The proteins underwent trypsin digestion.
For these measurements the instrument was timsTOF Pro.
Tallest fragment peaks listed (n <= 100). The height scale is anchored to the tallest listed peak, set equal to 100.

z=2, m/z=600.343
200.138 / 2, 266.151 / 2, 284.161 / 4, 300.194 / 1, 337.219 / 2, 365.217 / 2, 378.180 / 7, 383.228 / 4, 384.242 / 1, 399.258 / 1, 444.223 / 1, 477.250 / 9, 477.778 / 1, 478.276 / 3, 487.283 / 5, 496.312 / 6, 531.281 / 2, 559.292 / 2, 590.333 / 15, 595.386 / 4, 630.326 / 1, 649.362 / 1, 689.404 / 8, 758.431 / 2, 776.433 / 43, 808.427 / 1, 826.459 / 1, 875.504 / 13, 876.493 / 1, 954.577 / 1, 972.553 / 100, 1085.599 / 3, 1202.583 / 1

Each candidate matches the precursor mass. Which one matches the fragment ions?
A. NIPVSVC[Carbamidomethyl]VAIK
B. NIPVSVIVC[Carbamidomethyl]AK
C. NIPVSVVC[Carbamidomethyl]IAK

Selected: B, NIPVSVIVC[Carbamidomethyl]AK. Counting the matched b and y ions gives 5 for A, 7 for B and 5 for C.

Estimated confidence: near certain
Peak annotations:
y9+: 972.55
y7+: 776.43
y5+: 590.33
y8+: 875.50
y4+: 477.25
y6+: 689.40
y3+: 378.18
internal-PVSVI: 496.31
internal-PVS: 284.16
internal-PVSV: 383.23
y7-H2O+: 758.43
internal-PVS-H2O: 266.15
a2+: 200.14
y9-H2O++: 477.78
internal-VSVI: 399.26
internal-SVI: 300.19